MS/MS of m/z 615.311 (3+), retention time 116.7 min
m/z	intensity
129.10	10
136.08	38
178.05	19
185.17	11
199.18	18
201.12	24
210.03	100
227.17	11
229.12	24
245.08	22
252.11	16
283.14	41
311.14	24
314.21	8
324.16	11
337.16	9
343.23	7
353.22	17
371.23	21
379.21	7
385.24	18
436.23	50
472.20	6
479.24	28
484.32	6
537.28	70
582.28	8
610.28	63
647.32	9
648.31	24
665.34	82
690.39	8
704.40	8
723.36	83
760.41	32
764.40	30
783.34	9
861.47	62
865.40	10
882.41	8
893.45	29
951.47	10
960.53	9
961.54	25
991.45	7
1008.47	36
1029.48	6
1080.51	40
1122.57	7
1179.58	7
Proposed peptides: {"NHGGLMIIDEVQTGFGR": "99%"}
Molecular formula: C79H126N24O25S; Calculated mass: 1842.9047 Da; Bond coverage: 11 of 16; Protein match: Ethanolamine-phosphate phospho-lyase homolog 1 (eppl-1, P91408); Residues: 267-283; Neutral mass: 1842.911 Da; Order taken from the database: N1-H2, G3-L5, F15-R17
Assigned peaks: int. II-CO at 199.18, int. ID-CO at 201.12, int. II at 227.17, int. ID at 229.12, int. DE at 245.08, b2 at 252.11, y6-H2O++ at 324.16, y3 at 379.21, y4 at 436.23, int. DEVQ at 472.20, b5 at 479.24, y5 at 537.28, a6 at 582.28, b6 at 610.28, y6-H2O at 647.32, y6-NH3 at 648.31, y6 at 665.34, b7 at 723.36, y7 at 764.40, y8 at 893.45, b9 at 951.47, y9-NH3 at 991.45, y9 at 1008.47, b10 at 1080.51, b11 at 1179.58

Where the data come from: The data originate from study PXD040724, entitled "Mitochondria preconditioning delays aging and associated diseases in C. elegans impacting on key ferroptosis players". The biological material was derived from Caenorhabditis elegans. Enzymatic digestion was performed using trypsin. Note that the instrument was Q Exactive.